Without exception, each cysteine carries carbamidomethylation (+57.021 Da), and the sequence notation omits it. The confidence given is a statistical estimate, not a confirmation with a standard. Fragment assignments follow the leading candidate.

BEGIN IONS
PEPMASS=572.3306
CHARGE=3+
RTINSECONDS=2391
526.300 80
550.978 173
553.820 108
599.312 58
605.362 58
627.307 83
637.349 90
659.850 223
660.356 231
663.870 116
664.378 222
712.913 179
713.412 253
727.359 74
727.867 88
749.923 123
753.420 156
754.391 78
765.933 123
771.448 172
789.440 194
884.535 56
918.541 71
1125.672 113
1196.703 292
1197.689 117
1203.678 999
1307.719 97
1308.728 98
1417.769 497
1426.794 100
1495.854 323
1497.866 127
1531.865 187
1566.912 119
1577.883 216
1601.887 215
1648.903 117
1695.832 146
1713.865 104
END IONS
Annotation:
ion	m/z
y5	605.362
y8 +GKQ	918.541
y10^2+ +TS	553.820
y11 +P	1203.678
y12^2+ +D	659.850
y13 +V	1417.769
y14^2+ +I	765.933
y15 +A	1601.887
internal PTSGKQ	599.312
y12^2+ iso1	660.356
Peptide matches: {"LAIVDPTSGKQPLFTK": 0.99}
Theoretical neutral mass: 1713.9665 Da; Explained intensity: 38%; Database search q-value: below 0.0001; Measured neutral mass: 1713.970 Da

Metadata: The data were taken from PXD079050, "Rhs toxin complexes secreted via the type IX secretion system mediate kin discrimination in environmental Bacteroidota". The sample under study is from Chryseobacterium nematophagum. Sample details: material: culture supernatant (secreted proteins); genotype: wild type; time: overnight culture; extract: TCA precipitation. Proteins were digested with trypsin. MS used: timsTOF HT.